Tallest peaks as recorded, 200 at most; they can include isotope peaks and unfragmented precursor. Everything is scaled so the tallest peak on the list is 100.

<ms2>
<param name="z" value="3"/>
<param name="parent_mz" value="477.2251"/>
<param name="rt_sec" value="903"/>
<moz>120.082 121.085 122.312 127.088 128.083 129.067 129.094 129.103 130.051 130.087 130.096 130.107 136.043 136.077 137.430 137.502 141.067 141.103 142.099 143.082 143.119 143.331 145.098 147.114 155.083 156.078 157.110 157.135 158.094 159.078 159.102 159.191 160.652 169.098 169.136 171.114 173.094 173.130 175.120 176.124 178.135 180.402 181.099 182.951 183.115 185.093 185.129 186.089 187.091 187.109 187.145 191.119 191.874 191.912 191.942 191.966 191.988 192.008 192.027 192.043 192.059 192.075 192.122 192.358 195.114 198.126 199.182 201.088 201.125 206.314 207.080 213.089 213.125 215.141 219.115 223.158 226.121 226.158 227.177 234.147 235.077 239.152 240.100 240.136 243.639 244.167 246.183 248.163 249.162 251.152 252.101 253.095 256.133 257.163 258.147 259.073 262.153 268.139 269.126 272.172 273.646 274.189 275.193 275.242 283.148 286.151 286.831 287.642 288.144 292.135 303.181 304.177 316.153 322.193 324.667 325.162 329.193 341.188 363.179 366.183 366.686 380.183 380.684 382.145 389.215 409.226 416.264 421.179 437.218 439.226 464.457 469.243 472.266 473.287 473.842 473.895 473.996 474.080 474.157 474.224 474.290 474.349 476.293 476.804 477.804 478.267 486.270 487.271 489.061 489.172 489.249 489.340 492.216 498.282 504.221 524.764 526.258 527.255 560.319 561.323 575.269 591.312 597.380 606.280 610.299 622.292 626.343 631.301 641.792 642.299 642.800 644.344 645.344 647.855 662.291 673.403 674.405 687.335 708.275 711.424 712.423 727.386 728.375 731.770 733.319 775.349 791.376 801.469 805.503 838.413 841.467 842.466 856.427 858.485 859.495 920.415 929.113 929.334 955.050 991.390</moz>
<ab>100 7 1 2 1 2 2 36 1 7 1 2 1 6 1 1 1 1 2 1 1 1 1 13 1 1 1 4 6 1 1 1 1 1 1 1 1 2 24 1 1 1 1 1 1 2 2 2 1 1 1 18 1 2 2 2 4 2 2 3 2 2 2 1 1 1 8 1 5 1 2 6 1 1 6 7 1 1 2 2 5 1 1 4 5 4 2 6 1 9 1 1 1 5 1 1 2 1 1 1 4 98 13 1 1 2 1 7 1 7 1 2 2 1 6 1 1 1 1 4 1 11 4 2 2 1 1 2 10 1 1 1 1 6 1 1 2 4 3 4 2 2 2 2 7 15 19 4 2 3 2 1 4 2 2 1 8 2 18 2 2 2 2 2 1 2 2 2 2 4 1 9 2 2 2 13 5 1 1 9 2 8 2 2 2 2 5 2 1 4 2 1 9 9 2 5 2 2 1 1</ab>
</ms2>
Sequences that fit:
  FAM[Dioxidation]KEM[Oxidation]GTPDVR (prob. 0.90)
Formula: C59H96N16O21S2; Monoisotopic mass: 1428.6377 Da; Precursor error: +11.0 ppm; Explained intensity: 46%; Bond coverage: 10 of 11; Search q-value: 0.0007; From protein: Large ribosomal subunit protein eL31 (RPL31, P62899); Protein positions: 52-63; Species: Homo sapiens; Observed mass: 1428.653 Da; Order not fixed by the main ion series: G7-T8
Peak identities: Imm-F 120.082, Imm-F M+1 121.085, int(GT-H2O) 141.067, y1-H2O 157.110, y1-NH3 158.094, int(GT) 159.078, y1 175.120, y1 M+1 176.124, int(PD-CO) 185.093, a2 191.119, y3^2 195.114, int(AM[Dioxidation]-CO) 207.080, int(PD) 213.089, b2 219.115, int(AM[Dioxidation]) 235.077, int(KE-H2O) 240.136, y4^2 243.639, int(GTP) 256.133, y2-NH3 257.163, int(KE) 258.147, y2 274.189, y2 M+1 275.193, int(M[Dioxidation]K) 292.135, b3 382.145, y3 389.215, int(M[Dioxidation]KE) 421.179, y4-NH3 469.243, y4 486.270, y4 M+1 487.271, int(AM[Dioxidation]KE) 492.216, y9^2 524.764, y10^2 606.280, y11^2 641.792, y6 644.344, y6 M+1 645.344, y7 791.376, y8-CH4SO 856.427, y8 920.415

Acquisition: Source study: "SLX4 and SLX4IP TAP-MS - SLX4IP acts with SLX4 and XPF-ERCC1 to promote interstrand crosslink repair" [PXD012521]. organism=Homo sapiens. Sample conditions: strain: HEK293T; material: cells; genotype: stable expression of C-terminal SFB-tagged SLX4IP; treatment: untreated; extract: tandem affinity purification (streptavidin and S-protein beads). Digestion of the proteins employed trypsin. Run on Q Exactive, fragmented with HCD.